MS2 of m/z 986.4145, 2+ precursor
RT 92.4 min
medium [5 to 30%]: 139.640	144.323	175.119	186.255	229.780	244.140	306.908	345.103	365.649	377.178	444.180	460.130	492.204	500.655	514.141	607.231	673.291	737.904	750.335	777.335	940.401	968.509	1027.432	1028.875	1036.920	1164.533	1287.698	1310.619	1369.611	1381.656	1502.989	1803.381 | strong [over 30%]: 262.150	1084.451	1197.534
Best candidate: MDDNDALLGSYAVDDDSR
Estimated probability: 99%
Mods: none | Formula: C79H122N22O35S | Precursor mass error: -1.0 ppm | Matched intensity: 67% | Backbone bonds with an ion: 12 of 17 | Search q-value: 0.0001 | Protein's organism: Sparus aurata | Precursor neutral mass: 1970.814 Da | Order not shown by the fragments: M1-D5, A12-V13
Fragment assignments: y1 = 175.12; y2 = 262.15; y3 = 377.18; y4 = 492.20; y5 = 607.23; y7 = 777.34; y8 = 940.40; y9 = 1027.43; y10 = 1084.45; y11 = 1197.53; y12 = 1310.62; y13 = 1381.66; y2-H2O = 244.14; internal DDN = 345.10; internal DDND = 460.13

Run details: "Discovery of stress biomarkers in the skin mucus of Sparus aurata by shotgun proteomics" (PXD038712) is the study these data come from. Sample species: Sparus aurata. Conditions of this sample: material: skin mucus; treatment: hypoxia. Peptides were generated by digestion with trypsin. Measurements were performed with Q Exactive as the instrument.